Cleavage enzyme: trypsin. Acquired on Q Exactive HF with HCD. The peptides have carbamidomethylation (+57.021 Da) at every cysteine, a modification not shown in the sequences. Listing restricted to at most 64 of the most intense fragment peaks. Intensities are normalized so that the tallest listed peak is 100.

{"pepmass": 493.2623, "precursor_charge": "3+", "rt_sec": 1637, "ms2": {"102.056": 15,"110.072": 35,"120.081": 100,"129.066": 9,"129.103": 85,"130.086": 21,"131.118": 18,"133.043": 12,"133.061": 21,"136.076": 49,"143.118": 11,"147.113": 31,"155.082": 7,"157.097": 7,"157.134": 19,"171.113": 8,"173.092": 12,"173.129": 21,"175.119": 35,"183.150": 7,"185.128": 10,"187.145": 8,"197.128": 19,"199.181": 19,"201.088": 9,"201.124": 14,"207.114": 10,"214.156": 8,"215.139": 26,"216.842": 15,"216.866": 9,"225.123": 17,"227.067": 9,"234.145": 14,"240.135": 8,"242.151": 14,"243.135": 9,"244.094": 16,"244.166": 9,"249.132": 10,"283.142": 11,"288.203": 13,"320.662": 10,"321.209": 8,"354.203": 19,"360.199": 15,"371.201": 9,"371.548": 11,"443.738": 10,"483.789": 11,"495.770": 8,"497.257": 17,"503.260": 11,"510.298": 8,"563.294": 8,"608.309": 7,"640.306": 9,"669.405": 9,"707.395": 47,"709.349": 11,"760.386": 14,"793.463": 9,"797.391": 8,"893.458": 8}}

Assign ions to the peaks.
175.119 is y1 | 360.199 is y3 | 497.257 is y4 | 249.132 is y4++ | 707.395 is y6 | 354.203 is y6++ | 893.458 is y8 | 242.151 is b2 | 225.123 is b2-NH3 | 214.156 is a2 | 102.056 is imm. E | 110.072 is imm. H

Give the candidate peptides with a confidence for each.
IQELTADPLHGQR
P(correct): 0.99

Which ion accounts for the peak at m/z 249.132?
m/z 249.132, ion y4++, the last 4 residues (HGQR), charge 2+.

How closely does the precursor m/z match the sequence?
Calculated m/z 493.2634 implies an error of -2.3 ppm.

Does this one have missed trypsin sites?
Count: 0.

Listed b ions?
b2.